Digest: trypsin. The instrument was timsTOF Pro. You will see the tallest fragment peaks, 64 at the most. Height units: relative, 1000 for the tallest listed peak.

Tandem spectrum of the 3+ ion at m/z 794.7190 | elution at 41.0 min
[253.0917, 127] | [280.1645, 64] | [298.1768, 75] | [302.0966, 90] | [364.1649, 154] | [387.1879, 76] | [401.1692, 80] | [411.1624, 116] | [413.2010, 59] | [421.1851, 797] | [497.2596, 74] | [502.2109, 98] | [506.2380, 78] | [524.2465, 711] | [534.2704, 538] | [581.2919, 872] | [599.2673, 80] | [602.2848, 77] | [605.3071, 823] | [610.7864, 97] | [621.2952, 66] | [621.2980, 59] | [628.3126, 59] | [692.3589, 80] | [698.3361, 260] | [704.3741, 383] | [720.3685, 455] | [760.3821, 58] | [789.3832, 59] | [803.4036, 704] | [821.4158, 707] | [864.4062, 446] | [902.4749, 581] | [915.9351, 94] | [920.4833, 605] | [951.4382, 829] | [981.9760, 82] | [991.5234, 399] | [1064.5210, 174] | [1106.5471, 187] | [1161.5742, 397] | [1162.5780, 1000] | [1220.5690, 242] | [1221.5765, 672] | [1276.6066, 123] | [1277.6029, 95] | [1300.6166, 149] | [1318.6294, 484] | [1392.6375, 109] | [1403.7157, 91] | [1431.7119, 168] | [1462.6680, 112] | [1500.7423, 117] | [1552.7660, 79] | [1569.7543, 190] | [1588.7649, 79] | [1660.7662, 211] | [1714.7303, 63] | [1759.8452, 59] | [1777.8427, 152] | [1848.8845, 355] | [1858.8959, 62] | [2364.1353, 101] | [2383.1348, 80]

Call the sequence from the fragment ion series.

Precursor m/z = 794.7190, charge = 3+, neutral mass = 2381.135 Da.

Take water plus a proton (19.018) as the start and read the y series from the C-terminus:
y ion 364.1649: +345.1471 = an unread stretch
y ion 421.1851: +57.0202 = G
y ion 534.2704: +113.0853 = L/I
y ion 605.3071: +71.0367 = A
y ion 704.3741: +99.0670 = V
y ion 864.4062: +160.0321 = C(+57.02)
y ion 951.4382: +87.0320 = S
y ion 1064.5210: +113.0828 = L/I
y ion 1161.5742: +97.0532 = P
y ion 1276.6066: +115.0324 = D
y ion 1462.6680: +186.0614 = possibly W, or A + D, or E + G (order not shown)
y ion 1858.8959: +396.2279 = an unread stretch
Subtract the last y ion from the whole peptide (MH+): 523.25 = an unread stretch

Take a proton (1.007) as the start and read the b series from the N-terminus:
b2 253.0917: +252.0844 = possibly D + H (order not shown)
b4 411.1624: +158.0707 = possibly A + S, or G + T (order not shown)
b5 524.2465: +113.0841 = L/I
b6 621.2980: +97.0515 = P
b7 720.3685: +99.0705 = V
b8 821.4158: +101.0473 = T
b9 920.4833: +99.0675 = V
b10 991.5234: +71.0401 = A
b11 1106.5471: +115.0237 = D
b12 1221.5765: +115.0294 = D
b13 1318.6294: +97.0529 = P
b14 1431.7119: +113.0825 = L/I
b ion 1777.8427: +346.1308 = an unread stretch
b ion 1848.8845: +71.0418 = A

Reading, N- to C-terminus: {252.0844}{158.0707}LPVTVADDPLSC[Carbamidomethyl]VALG{345.1471} (unresolved stretches are given as masses). L stands for leucine or isoleucine, which have the same mass.

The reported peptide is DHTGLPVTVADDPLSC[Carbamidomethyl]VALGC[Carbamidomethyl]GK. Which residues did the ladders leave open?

252.0844: DH, 252.086 by calculation
158.0707: TG, 158.069 by calculation
345.1471: C[Carbamidomethyl]GK, 345.147 by calculation
Its calculated mass is 2381.136 Da, and the precursor gives 2381.135.

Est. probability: 99%
Peak labels: 253.0917 (b2) | 280.1645 (internal PVT-18) | 298.1768 (internal PVT) | 302.0966 (internal ADD) | 364.1649 (y3) | 387.1879 (internal TVAD) | 401.1692 (internal VADD) | 411.1624 (b4) | 413.2010 (internal DPLS) | 421.1851 (y4) | 506.2380 (b5-18) | 524.2465 (b5) | 534.2704 (y5) | 581.2919 (y11^2) | 602.2848 (b12-18^2) | 605.3071 (y6) | 621.2980 (b6) | 628.3126 (internal PLSC[Carbamidomethyl]VA) | 704.3741 (y7) | 720.3685 (b7) | 803.4036 (b8-18) | 821.4158 (b8) | 864.4062 (y8) | 902.4749 (b9-18) | 915.9351 (b18-18^2) | 920.4833 (b9) | 951.4382 (y9) | 991.5234 (b10) | 1064.5210 (y10) | 1106.5471 (b11) | 1161.5742 (y11) | 1221.5765 (b12) | 1276.6066 (y12) | 1277.6029 (y12 13C) | 1300.6166 (b13-18) | 1318.6294 (b13) | 1403.7157 (a14) | 1431.7119 (b14) | 1462.6680 (y14) | 1500.7423 (b15-18) | 1660.7662 (b16-18) | 1759.8452 (b17-18) | 1777.8427 (b17) | 1848.8845 (b18) | 1858.8959 (y18)